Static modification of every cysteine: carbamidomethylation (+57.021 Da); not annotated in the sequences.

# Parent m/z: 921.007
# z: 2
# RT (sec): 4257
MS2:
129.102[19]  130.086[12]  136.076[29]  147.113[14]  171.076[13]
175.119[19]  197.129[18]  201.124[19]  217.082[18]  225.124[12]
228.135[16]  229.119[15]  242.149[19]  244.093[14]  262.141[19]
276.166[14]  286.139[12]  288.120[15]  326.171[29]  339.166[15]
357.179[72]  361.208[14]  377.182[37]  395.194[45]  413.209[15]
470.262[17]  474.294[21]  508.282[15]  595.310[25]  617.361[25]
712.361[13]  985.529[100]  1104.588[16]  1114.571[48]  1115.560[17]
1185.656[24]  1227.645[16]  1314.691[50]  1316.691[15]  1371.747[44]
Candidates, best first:
- AGLDISVNQLNEIIVDK (0.99)
Chemical formula: C80H137N21O28
Share of listed intensity explained: 31%
Bonds covered: 8 of 16
Fragment matches: 129.102 [y1-H2O] | 130.086 [y1-NH3] | 147.113 [y1] | 242.149 [b3] | 262.141 [y2] | 286.139 [int GLD] | 339.166 [b4-H2O] | 357.179 [b4] | 361.208 [y3] | 470.262 [b5] | 474.294 [y4] | 1185.656 [y10] | 1371.747 [y12]

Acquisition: The protease used was trypsin. Fragmentation: HCD.